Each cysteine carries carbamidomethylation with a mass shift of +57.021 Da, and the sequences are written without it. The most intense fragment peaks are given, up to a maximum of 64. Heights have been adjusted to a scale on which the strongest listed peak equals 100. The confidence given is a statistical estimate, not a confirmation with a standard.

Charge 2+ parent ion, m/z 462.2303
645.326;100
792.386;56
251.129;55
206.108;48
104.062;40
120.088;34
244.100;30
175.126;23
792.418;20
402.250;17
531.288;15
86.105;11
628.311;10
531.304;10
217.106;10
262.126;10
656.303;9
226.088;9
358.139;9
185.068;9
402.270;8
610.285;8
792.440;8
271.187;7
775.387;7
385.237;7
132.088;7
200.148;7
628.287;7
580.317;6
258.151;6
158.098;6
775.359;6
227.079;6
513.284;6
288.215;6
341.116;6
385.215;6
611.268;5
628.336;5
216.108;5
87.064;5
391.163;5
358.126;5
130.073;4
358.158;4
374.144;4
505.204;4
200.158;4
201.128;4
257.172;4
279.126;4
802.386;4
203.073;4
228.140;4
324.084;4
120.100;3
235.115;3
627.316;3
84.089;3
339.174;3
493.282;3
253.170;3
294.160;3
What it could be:
1. MFNENIR | 98%
Molecular formula: C39H62N12O12S | Calculated monoisotopic mass: 922.4331 Da | Mass error: +14.0 ppm | Explained intensity: 31% | Backbone bonds with an ion: 4 of 6 | Observed mass: 922.446 Da | Order not fixed by the main ion series: N5-R7
Peak assignments:
m/z 402.250: y3 +NIR
m/z 531.288: y4 +E
m/z 645.326: y5 +N
m/z 792.386: y6 +F
m/z 385.215: y3-NH3
m/z 513.284: y4-H2O
m/z 627.316: y5-H2O
m/z 628.311: y5-NH3
m/z 775.387: y6-NH3
m/z 391.163: internal FNE
m/z 505.204: internal FNEN

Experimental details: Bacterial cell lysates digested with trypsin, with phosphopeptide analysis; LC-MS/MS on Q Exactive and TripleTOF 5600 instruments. The digest was prepared with trypsin.